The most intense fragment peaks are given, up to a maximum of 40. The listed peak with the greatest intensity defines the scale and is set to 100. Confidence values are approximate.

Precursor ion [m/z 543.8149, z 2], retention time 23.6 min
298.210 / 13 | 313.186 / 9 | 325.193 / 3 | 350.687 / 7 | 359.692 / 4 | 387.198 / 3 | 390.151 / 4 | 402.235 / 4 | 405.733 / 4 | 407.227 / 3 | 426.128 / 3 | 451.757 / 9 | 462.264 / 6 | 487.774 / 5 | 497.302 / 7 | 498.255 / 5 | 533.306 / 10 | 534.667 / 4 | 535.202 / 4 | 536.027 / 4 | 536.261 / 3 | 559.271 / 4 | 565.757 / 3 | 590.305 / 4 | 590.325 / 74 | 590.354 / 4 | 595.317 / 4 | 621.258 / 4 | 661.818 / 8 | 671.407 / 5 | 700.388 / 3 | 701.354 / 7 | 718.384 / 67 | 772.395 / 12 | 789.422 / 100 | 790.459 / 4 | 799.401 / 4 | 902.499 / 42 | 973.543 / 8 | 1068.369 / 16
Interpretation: IAIAQGATSVR
Match confidence: very strong, 99%
PTMs: none; Calculated monoisotopic mass: 1085.6193 Da; Mass error: -3.7 ppm; Bond coverage: 7 of 10; Source protein: Pyridoxal phosphate homeostasis protein (CCNA_03861, A0A0H3CCP0); Species: Caulobacter vibrioides; Precursor neutral mass: 1085.615 Da; Residues the ladder does not order: T8-R11
Explained peaks: 298.210 b3; 313.186 int(IAQ); 350.687 y7-H2O 2+; 359.692 y7 2+; 451.757 y9 2+; 462.264 y4; 497.302 b5; 533.306 y5; 590.325 y6; 701.354 y7-NH3; 718.384 y7; 772.395 y8-NH3; 789.422 y8; 902.499 y9; 973.543 y10

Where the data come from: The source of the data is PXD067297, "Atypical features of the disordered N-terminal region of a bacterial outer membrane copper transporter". The sample was sourced from Caulobacter vibrioides NA1000. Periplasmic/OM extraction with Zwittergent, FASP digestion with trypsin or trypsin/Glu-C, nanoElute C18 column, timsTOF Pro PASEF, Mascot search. Sample conditions: strain: NA1000; medium: PYE. Enzyme used for proteolysis: trypsin. Note that the instrument was timsTOF Pro.